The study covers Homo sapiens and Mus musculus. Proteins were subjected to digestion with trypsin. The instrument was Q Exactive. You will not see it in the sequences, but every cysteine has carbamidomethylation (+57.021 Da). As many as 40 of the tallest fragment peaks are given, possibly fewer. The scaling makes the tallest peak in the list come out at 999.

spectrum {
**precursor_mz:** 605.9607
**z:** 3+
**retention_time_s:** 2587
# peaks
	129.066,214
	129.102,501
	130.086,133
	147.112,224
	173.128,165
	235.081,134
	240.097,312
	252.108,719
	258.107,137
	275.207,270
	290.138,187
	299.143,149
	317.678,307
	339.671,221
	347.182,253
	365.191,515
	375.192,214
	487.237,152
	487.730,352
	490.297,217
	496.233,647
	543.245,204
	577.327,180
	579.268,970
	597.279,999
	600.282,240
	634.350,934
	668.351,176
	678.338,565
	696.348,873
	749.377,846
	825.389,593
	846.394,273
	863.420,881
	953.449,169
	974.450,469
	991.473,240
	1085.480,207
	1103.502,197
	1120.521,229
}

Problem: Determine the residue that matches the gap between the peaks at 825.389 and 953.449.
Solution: A difference of 128.060 is observed; it matches glutamine (Q), residue mass 128.059.

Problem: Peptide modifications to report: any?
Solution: Yes, this peptide carries deamidation on N10.

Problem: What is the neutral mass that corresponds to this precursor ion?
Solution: (m/z − 1.00728) × 3 = 1814.860 Da.

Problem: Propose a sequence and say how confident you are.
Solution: HNLMTVEQNN[Deamidated]GSSQKK (99%)

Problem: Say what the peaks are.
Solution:
147.112	y1 +K
275.207	y2 +K
490.297	y4 +SQ
577.327	y5 +S
634.350	y6 +G
317.678	y6^2
749.377	y7 +N[Deamidated]
375.192	y7^2
863.420	y8 +N
991.473	y9 +Q
1120.521	y10 +E
252.108	b2 +HN
365.191	b3 +L
496.233	b4 +M
597.279	b5 +T
299.143	b5^2
696.348	b6 +V
825.389	b7 +E
953.449	b8 +Q
129.102	y1-H2O
130.086	y1-NH3
846.394	y8-NH3
974.450	y9-NH3
487.237	y9-H2O^2
487.730	y9-NH3^2
1103.502	y10-NH3
235.081	b2-NH3
347.182	b3-H2O
579.268	b5-H2O
290.138	b5-H2O^2
678.338	b6-H2O
339.671	b6-H2O^2
668.351	a6
600.282	p-NH3^3
240.097	internal EQ-H2O
258.107	internal EQ

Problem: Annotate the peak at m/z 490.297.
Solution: m/z 490.297 is labelled y4, which refers to the last 4 residues (SQKK), charge 1+.

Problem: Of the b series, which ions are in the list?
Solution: b2, b3, b4, b5, b6, b7 and b8.

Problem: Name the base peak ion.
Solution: m/z 597.279 is assigned as b5, that is, the first 5 residues (HNLMT), charge 1+.

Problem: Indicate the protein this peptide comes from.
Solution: Serine/threonine-protein kinase PRP4 homolog (PRP4K, Q13523, Homo sapiens), residues 611 to 626; number of other genes with the same peptide: 2.